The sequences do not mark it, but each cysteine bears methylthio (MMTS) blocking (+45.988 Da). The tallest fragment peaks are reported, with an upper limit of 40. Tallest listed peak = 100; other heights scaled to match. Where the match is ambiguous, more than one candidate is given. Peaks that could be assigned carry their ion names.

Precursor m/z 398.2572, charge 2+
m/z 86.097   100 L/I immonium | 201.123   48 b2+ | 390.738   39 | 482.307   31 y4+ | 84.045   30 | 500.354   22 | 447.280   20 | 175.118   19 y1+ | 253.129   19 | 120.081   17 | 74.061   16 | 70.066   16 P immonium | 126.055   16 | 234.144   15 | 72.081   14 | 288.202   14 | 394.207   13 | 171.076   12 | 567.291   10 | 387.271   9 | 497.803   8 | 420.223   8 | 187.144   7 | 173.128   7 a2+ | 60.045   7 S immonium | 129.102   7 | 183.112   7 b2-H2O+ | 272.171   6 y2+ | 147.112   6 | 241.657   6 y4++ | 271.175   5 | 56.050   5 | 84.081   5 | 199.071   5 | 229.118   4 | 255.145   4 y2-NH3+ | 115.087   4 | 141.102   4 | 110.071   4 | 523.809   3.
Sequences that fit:
- LSIPLPR (very likely)
Mods: none | Formula: C37H66N10O9 | Calculated mass: 794.5014 Da | Intensity explained: 43% | Bond coverage: 4 of 6 | Taxon: Saccharomyces cerevisiae

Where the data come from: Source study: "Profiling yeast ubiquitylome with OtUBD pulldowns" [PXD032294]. Sample from Saccharomyces cerevisiae. Sample details: material: whole cell lysate, affinity pulldown eluate; medium: YPD; time: mid-exponential phase. Cleaved with trypsin. Instrument for these spectra: Q Exactive.